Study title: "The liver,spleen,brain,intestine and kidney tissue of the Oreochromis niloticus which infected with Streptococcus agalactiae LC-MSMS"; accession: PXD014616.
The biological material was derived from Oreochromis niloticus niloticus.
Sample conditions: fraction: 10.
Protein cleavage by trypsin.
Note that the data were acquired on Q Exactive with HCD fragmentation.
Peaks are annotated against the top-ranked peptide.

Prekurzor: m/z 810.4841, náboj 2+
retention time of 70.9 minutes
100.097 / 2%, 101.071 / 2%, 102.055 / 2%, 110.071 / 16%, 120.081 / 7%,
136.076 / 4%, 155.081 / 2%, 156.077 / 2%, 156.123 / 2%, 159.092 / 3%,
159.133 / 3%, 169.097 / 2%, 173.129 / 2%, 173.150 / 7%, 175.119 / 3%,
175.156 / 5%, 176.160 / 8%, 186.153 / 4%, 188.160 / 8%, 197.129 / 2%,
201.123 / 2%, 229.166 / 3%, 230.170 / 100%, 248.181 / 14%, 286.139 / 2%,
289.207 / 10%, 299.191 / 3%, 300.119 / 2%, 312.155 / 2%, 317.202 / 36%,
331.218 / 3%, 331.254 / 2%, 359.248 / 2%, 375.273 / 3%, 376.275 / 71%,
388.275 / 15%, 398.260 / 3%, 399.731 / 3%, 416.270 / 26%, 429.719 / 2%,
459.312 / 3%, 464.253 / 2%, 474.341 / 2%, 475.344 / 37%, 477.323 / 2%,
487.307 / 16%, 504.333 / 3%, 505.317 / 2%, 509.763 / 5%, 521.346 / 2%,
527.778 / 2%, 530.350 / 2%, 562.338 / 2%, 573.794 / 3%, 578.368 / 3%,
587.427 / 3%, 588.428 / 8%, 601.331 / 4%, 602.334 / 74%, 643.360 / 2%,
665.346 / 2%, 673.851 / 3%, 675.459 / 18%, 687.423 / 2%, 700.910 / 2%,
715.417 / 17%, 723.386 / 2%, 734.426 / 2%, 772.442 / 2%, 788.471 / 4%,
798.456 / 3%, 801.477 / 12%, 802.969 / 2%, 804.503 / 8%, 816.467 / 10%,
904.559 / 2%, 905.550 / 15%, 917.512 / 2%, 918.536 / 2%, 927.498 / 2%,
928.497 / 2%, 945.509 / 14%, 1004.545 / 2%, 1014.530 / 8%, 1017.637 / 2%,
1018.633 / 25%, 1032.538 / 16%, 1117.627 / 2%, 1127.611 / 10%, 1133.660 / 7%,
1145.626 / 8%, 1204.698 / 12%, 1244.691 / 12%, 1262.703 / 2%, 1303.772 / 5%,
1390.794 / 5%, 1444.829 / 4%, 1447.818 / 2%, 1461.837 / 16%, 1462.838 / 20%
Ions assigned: 102.055 -> immonium E | 173.129 -> internal SI-CO | 201.123 -> internal SI | 230.170 -> intact tag | 286.139 -> internal VAD | 289.207 -> a1 | 317.202 -> b1 | 359.248 -> y1-NH3 | 376.275 -> y1 | 388.275 -> a2 | 398.260 -> b2-H2O | 416.270 -> b2 | 459.312 -> a3 | 475.344 -> y2 | 487.307 -> b3 | 588.428 -> y3 | 602.334 -> b4 | 675.459 -> y4 | 687.423 -> a5 | 715.417 -> b5 | 788.471 -> a6 | 798.456 -> b6-H2O | 801.477 -> precursor-H2O++ | 804.503 -> y5 | 816.467 -> b6 | 905.550 -> y6 | 917.512 -> a7 | 927.498 -> b7-H2O | 928.497 -> b7-H2O 13C | 945.509 -> b7 | 1004.545 -> a8 | 1014.530 -> b8-H2O | 1018.633 -> y7 | 1032.538 -> b8 | 1117.627 -> a9 | 1127.611 -> b9-H2O | 1133.660 -> y8 | 1145.626 -> b9 | 1204.698 -> y9 | 1244.691 -> b10 | 1303.772 -> y10
Peptide candidates: {"[TMT6plex]-SVADLTESIVK[TMT6plex]": "99%"}
Mods: a TMT 6/10/11-plex tag on the N-terminus and a TMT 6/10/11-plex tag on K11; Elemental formula: C66[13C]8H128N14[15N]2O23; Theoretical neutral mass: 1618.9547 Da; Explained intensity: 74%; Backbone bonds with an ion: 10 of 10; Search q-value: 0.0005; Protein match: L-lactate dehydrogenase (LDHB, I3JPS3); Residues: 274-284; Measured neutral mass: 1618.954 Da; Peptide ends: one end was not made by the enzyme; Residues whose order the peaks leave open: none